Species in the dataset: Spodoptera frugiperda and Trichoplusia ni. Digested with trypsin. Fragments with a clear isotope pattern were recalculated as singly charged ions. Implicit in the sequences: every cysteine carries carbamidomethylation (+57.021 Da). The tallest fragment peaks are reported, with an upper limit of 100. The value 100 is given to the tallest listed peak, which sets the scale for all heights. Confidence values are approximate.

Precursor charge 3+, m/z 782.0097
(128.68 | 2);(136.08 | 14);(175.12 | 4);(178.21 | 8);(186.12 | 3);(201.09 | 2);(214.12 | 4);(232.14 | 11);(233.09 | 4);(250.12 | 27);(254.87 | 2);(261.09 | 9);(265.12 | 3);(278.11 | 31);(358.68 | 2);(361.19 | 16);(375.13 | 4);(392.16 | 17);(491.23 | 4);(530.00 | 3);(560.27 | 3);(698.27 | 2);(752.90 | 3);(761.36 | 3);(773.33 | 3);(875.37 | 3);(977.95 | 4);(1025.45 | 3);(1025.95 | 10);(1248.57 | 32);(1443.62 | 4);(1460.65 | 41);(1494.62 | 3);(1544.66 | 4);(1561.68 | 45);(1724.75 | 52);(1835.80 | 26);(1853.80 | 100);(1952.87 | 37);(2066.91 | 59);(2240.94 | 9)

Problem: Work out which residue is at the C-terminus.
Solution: The residue is arginine (R).

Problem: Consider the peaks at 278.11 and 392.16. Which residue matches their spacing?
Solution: The residue matching the gap of 114.05 is asparagine (N), residue mass 114.04.

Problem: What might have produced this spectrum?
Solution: NYNVEYTPDEQVMREDEGR (high)

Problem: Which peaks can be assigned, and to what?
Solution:
1853.80  y(15)
2066.91  y(17)
1724.75  y(14)
1561.68  y(13)
1460.65  y(12)
1952.87  y(16)
1248.57  y(10)
278.11  b(2)
250.12  a(2)
1835.80  y(15)-18
392.16  b(3)
361.19  y(3)
136.08  imm. Y
232.14  y(2)
261.09  b(2)-17
1443.62  y(12)-17
375.13  b(3)-17
214.12  internal NV
1544.66  y(13)-17
491.23  b(4)
175.12  y(1)
186.12  internal NV-28
1025.45  y(17)-17(2+)
875.37  y(7)-17
560.27  y(9)(2+)
761.36  y(6)
265.12  internal YT

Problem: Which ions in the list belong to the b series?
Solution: b2, b3 and b4.

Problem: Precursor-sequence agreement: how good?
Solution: The calculated m/z is 782.0097, so the error is 0.0 ppm.

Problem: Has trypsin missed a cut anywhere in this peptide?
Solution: The enzyme failed to cut after R14, giving a count of 1.